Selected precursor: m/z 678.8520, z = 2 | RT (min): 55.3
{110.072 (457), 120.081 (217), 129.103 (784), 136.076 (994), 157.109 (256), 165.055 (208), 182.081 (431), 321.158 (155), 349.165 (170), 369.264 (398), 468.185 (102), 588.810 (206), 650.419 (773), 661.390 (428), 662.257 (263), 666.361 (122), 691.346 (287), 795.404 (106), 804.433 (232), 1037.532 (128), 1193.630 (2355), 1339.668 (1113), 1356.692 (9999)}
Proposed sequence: unidentified
Measured neutral mass: 1355.689 Da

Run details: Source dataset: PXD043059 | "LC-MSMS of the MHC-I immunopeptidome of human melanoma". The sample was taken from Homo sapiens. Sample conditions: extract: MHC class I immunoprecipitated peptides. Undigested sample; no protease applied. Instrument | orbitrap.